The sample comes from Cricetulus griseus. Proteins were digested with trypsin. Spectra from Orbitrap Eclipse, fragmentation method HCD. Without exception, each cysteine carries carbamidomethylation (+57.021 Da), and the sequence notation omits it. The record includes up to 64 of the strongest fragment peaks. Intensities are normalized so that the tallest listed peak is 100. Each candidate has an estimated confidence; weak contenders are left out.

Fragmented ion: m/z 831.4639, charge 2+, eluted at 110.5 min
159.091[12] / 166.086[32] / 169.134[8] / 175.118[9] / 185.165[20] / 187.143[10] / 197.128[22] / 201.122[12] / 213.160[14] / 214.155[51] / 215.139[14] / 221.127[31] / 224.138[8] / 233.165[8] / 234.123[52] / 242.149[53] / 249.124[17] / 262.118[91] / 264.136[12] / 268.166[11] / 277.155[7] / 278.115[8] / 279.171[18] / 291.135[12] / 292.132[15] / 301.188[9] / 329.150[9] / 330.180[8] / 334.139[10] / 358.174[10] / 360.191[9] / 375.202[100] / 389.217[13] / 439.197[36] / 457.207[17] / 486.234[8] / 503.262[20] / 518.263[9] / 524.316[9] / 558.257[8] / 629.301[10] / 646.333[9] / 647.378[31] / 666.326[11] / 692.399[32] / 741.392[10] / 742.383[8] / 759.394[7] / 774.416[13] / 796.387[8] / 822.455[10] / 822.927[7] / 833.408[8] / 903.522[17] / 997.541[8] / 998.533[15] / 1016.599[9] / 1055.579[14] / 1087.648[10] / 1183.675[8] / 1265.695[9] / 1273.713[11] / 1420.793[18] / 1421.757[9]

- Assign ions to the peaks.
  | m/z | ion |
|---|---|
| 242.149 | b_2 |
| 214.155 | a_2 |
| 692.399 | b_13(2+) |
| 647.378 | y_6 |
| 1420.793 | y_13 |
| 279.171 | y_2 |
| 903.522 | y_8 |
| 998.533 | b_9-17 |
| 389.217 | b_3 |
| 1273.713 | y_12 |
| 268.166 | internal PGI |
| 822.455 | p-18(2+) |
| 629.301 | b_6-17 |
| 334.139 | internal FGE |
| 1087.648 | y_10 |
| 741.392 | b_7-18 |
| 1016.599 | y_9 |
| 1265.695 | b_12-17 |
| 997.541 | b_9-18 |
| 742.383 | b_7-17 |
| 558.257 | b_5-17 |
| 224.138 | b_2-18 |
| 759.394 | b_7 |

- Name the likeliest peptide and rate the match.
  QIFGEAIKQPGITFI - 0.99

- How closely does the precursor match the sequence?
  Compared with the calculated m/z (831.4667), the error amounts to -3.4 ppm.

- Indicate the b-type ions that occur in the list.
  b2, b3, b7 and b13.

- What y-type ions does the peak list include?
  y2, y6, y8, y9, y10, y12 and y13.